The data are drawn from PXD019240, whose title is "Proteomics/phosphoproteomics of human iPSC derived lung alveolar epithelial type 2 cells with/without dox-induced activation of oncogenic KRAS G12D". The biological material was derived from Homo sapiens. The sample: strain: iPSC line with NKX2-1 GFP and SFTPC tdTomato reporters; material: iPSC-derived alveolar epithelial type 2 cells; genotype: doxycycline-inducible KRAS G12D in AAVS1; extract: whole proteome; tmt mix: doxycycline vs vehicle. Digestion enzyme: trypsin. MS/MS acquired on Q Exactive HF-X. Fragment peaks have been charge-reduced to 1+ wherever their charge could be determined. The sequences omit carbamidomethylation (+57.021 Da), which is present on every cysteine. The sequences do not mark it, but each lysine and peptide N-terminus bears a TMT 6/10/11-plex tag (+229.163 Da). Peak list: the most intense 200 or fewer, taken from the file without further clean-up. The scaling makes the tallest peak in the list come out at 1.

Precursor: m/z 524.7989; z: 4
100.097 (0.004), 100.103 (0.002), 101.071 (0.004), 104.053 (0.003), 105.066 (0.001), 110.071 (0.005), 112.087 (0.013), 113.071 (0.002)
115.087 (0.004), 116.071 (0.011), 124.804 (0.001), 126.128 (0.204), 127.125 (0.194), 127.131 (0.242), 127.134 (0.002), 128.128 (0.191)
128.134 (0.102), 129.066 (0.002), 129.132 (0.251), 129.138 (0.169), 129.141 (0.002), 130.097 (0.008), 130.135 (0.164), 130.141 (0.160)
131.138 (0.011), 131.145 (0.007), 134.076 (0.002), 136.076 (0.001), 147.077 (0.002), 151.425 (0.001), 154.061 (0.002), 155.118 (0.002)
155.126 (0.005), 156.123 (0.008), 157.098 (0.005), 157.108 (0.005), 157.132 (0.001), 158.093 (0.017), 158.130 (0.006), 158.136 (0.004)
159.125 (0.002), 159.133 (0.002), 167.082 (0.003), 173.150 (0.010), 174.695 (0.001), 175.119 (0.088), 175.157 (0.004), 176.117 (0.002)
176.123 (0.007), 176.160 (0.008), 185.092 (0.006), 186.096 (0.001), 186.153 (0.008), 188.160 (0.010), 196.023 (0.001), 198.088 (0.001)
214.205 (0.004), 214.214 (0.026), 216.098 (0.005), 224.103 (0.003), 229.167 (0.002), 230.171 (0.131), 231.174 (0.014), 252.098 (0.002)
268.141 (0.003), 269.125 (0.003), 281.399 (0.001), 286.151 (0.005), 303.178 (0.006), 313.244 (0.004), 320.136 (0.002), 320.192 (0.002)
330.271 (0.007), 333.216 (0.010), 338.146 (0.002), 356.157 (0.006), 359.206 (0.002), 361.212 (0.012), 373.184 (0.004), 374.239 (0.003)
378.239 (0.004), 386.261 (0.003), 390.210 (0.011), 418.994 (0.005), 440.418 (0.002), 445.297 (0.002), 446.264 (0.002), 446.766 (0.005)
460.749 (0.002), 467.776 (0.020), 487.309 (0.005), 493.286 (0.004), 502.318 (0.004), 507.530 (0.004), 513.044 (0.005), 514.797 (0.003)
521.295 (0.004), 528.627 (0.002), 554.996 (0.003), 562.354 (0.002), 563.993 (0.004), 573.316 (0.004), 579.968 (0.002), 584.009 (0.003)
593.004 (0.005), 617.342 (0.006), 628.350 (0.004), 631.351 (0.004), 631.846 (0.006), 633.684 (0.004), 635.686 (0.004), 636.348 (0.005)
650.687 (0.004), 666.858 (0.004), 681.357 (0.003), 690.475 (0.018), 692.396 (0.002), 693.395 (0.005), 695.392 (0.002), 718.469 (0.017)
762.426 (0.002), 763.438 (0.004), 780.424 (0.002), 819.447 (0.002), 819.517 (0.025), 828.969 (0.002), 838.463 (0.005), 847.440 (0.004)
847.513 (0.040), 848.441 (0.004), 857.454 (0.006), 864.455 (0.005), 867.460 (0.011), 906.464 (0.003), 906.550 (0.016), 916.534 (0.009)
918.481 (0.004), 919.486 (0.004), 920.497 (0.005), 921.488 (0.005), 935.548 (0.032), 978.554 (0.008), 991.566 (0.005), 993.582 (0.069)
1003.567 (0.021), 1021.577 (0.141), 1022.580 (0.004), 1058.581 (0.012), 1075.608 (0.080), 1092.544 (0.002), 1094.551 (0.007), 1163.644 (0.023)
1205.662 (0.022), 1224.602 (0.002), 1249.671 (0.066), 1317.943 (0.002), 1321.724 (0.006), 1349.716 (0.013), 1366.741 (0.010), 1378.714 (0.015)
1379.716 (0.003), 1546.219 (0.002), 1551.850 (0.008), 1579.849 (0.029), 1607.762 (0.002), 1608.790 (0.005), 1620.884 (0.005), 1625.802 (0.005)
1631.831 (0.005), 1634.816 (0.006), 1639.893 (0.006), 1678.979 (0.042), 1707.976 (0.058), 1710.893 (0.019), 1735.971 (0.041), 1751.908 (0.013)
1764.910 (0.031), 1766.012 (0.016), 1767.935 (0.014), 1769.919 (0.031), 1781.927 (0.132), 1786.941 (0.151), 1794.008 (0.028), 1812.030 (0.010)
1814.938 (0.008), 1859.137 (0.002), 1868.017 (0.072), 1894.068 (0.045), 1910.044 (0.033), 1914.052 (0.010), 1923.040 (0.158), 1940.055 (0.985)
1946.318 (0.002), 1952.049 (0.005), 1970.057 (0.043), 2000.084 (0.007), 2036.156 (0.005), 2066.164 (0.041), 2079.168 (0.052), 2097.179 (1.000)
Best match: MKESSPSGSKSQR (0.99)
Modified residues: only the fixed ones
Intensity explained: 43%
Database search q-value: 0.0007
Protein's organism: Homo sapiens
Order taken from the database: none
Peak annotations: [(101.071, "immonium Q"), (104.053, "immonium M"), (112.087, "immonium R-NH3"), (126.128, "tag reporter"), (127.125, "tag reporter"), (127.131, "tag reporter"), (127.134, "tag reporter"), (128.128, "tag reporter"), (128.134, "tag reporter"), (129.132, "tag reporter"), (129.138, "tag reporter"), (129.141, "tag reporter"), (130.135, "tag reporter"), (130.141, "tag reporter"), (131.138, "tag reporter"), (131.145, "tag reporter"), (157.108, "y1-H2O"), (158.093, "y1-NH3"), (175.119, "y1"), (176.123, "y1 iso1"), (230.171, "intact tag"), (231.174, "intact tag iso1"), (286.151, "y2-NH3"), (303.178, "y2"), (333.216, "a1"), (359.206, "y8+++"), (361.212, "b1"), (373.184, "y3-NH3"), (374.239, "y4++"), (390.210, "y3"), (446.264, "y6++"), (467.776, "b4++"), (573.316, "y9-NH3++"), (631.846, "b8++"), (690.475, "a2"), (718.469, "b2"), (819.517, "a3"), (847.513, "b3"), (916.534, "b4-H2O"), (978.554, "y7"), (993.582, "a5"), (1003.567, "b5-H2O"), (1021.577, "b5"), (1022.580, "b5 iso1"), (1058.581, "y8-NH3"), (1075.608, "y8"), (1205.662, "b7"), (1249.671, "y10"), (1321.724, "a9"), (1349.716, "b9"), (1378.714, "y11"), (1379.716, "y11 iso1"), (1735.971, "y12"), (1766.012, "a11"), (1794.008, "b11")]